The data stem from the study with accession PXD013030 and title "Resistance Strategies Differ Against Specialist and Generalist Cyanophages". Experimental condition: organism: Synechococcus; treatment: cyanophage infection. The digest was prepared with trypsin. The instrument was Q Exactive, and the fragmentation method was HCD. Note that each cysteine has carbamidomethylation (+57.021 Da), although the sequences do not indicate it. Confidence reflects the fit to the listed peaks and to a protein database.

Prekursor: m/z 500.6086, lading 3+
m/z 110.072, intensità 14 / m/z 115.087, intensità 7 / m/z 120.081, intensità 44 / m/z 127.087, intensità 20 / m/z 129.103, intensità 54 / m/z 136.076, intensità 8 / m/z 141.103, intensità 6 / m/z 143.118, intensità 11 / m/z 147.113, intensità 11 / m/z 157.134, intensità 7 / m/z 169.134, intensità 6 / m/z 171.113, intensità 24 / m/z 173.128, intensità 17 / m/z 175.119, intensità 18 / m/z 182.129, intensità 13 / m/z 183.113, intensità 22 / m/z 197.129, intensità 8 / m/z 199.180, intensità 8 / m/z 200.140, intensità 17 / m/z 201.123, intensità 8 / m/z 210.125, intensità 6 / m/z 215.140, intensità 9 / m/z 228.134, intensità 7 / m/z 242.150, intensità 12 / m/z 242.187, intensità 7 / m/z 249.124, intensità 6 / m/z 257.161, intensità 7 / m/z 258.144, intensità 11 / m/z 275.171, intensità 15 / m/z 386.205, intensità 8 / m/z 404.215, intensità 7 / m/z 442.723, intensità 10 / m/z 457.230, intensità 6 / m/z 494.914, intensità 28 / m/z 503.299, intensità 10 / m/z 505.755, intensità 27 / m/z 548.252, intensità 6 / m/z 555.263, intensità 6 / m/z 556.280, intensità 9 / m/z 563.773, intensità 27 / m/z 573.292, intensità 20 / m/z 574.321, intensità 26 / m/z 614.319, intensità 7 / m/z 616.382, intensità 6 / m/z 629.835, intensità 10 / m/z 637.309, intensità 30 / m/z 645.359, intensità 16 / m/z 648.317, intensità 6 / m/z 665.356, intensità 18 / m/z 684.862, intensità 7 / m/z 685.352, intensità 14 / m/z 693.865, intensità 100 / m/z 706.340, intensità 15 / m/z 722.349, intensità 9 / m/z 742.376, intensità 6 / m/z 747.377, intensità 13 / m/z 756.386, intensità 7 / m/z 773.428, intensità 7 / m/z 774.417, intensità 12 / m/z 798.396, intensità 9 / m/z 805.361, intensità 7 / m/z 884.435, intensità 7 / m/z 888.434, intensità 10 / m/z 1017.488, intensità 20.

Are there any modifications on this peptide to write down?
No.

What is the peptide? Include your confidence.
IGALKEDQAGLEQK [99%]

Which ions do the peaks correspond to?
y(1)-18 (129.103), a(2) (143.118), y(1) (147.113), b(2) (171.113), b(3) (242.150), y(2)-18 (257.161), y(2)-17 (258.144), y(2) (275.171), y(3)-18 (386.205), y(3) (404.215), y(10)^2+ (573.292), y(5) (574.321), y(11)^2+ (629.835), y(6) (645.359), y(12)^2+ (665.356), y(13)-18^2+ (684.862), y(13)-17^2+ (685.352), y(13)^2+ (693.865), y(7)-17 (756.386), y(8) (888.434), y(9) (1017.488)

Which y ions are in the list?
y1, y2, y3, y5, y6, y8, y9, y10, y11, y12 and y13.

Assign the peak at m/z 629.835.
m/z 629.835 is due to y(11)^2+, that is, the last 11 residues (LKEDQAGLEQK), charge 2+.

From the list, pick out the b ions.
b2 and b3.

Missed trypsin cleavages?
1, after K5.